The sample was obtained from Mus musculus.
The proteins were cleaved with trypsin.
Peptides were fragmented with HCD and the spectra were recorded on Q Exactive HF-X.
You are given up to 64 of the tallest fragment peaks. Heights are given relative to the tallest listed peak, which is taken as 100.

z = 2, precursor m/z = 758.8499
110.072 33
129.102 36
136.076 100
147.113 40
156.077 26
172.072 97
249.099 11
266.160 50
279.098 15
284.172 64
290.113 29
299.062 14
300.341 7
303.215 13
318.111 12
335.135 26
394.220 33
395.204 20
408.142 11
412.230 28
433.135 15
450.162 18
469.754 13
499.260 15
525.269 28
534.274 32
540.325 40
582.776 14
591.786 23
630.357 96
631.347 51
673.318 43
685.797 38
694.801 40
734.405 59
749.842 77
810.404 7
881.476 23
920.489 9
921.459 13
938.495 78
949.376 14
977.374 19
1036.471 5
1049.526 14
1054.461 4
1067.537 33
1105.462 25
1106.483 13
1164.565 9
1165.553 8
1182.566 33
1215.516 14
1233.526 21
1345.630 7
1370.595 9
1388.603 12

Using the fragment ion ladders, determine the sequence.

The precursor, m/z 758.8499 with charge state 2+, has neutral mass 1515.685 Da.

y series, C-terminal end first, starting from the mass of water plus a proton (19.018):
y1 147.113: +128.095 = K
y2 284.172: +137.059 = H
y3 412.230: +128.058 = Q
y4 540.325: +128.095 = K
y6 734.405: +194.080 = a gap consistent with G + H
y7 881.476: +147.071 = F
y8 938.495: +57.019 = G
y9 1067.537: +129.042 = E
y10 1182.566: +115.029 = D
y11 1345.630: +163.064 = Y
Step from the final y ion to the whole peptide (MH+): 171.06 = a gap consistent with G + N

Reading from the N-terminal end, the b series starts at a proton (1.007):
b2 172.072: +171.065 = a gap consistent with G + N
b3 335.135: +163.063 = Y
b4 450.162: +115.027 = D
b(n) 977.374: +527.212 = an unread stretch
b(n) 1105.462: +128.088 = K
b(n) 1233.526: +128.064 = Q
b(n) 1370.595: +137.069 = H
End of the b ladder to MH+ - H2O: 128.09 = K

What the steps support is [171.065 Da]YDEGF[194.080 Da]KQHK; they leave the rest open.

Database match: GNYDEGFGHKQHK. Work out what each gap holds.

171.065 Da is GN, whose residues add up to 171.064.
194.080 Da is GH, whose residues add up to 194.080.
Calculated mass 1515.685 Da; observed 1515.685 Da.

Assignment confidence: almost certain, 99%
Peak assignments:
- 110.07: immonium H
- 129.10: y1-H2O
- 136.08: immonium Y
- 147.11: y1
- 172.07: b2
- 266.16: y2-H2O
- 279.10: YD internal
- 284.17: y2
- 318.11: b3-NH3
- 335.14: b3
- 394.22: y3-H2O
- 395.20: y3-NH3
- 408.14: YDE internal
- 412.23: y3
- 433.14: b4-NH3
- 450.16: b4
- 469.75: y8(2+)
- 525.27: y9-H2O(2+)
- 534.27: y9(2+)
- 540.33: y4
- 582.78: y10-H2O(2+)
- 591.79: y10(2+)
- 673.32: y11(2+)
- 685.80: b12(2+)
- 734.41: y6
- 749.84: precursor-H2O(2+)
- 881.48: y7
- 938.50: y8
- 949.38: a9
- 977.37: b9
- 1049.53: y9-H2O
- 1067.54: y9
- 1105.46: b10
- 1182.57: y10
- 1215.52: b11-H2O
- 1233.53: b11
- 1345.63: y11
- 1370.60: b12